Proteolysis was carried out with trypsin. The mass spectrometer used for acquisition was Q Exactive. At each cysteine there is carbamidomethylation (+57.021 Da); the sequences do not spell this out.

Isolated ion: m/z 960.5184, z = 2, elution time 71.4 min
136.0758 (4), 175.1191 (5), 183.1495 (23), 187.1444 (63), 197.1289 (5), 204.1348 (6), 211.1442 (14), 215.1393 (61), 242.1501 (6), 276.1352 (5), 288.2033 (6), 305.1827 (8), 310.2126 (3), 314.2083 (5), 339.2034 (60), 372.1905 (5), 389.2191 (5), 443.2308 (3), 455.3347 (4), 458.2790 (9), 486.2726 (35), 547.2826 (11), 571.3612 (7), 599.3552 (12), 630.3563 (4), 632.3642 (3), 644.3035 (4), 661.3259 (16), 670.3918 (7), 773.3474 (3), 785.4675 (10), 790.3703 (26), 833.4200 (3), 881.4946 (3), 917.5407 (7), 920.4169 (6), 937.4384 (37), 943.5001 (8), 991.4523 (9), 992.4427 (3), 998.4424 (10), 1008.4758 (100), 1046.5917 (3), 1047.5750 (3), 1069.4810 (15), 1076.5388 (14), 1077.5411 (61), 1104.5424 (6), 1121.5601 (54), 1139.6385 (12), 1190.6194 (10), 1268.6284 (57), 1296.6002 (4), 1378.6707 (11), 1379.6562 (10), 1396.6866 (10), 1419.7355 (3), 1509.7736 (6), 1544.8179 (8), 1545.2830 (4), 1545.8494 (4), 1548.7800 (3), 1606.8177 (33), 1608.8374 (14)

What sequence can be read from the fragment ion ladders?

At charge 2+, a precursor m/z of 960.5184 gives a neutral mass of 1919.022 Da.

y-ion series, C-terminus onward, starting at 19.018 (water plus a proton):
y2 204.1348: +185.1170 = maybe G + K; order not shown
y3 305.1827: +101.0479 = T
y5 547.2826: +242.0999 = maybe N + Q; order not shown
y6 661.3259: +114.0433 = N
y7 790.3703: +129.0444 = E
y8 937.4384: +147.0681 = F
y9 1008.4758: +71.0374 = A
y10 1121.5601: +113.0843 = L/I
y11 1268.6284: +147.0683 = F
y12 1396.6866: +128.0582 = Q
y13 1509.7736: +113.0870 = L/I
y14 1606.8177: +97.0441 = P
Mass difference, last y ion to MH+: 313.21 = an open gap

b ions, from the N-terminus, starting at a proton (1.007):
b2 215.1393: +214.1320 = maybe L/I + T; order not shown
b3 314.2083: +99.0690 = V

These singly charged ions give only part of the sequence: [214.1320]VPLQFLAFEN[242.0999]T[185.1170]. L stands for leucine or isoleucine, which have the same mass.

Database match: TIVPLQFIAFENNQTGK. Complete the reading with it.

TI weighs 214.132, for the gap of 214.1320.
NQ weighs 242.102, for the gap of 242.0999.
GK weighs 185.116, for the gap of 185.1170.
Total: 1919.015 Da calculated, 1919.022 Da from the precursor.

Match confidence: 99%
Interpreted peaks:
1008.4758: y9
187.1444: a2
215.1393: b2
339.2034: internal-PLQ
1268.6284: y11
1121.5601: y10
937.4384: y8
486.2726: internal-PLQF
1606.8177: y14
790.3703: y7
183.1495: internal-PL-CO
661.3259: y6
211.1442: internal-PL
599.3552: internal-PLQFI
547.2826: y5
1378.6707: y12-H2O
1379.6562: y12-NH3
1396.6866: y12
991.4523: y9-NH3
305.1827: y3
670.3918: internal-PLQFIA
1104.5424: y10-NH3
920.4169: y8-NH3
204.1348: y2
242.1501: internal-LQ
1509.7736: y13
276.1352: internal-QF
389.2191: internal-LQF
314.2083: b3
197.1289: b2-H2O
644.3035: y6-NH3
773.3474: y7-NH3
310.2126: internal-IVP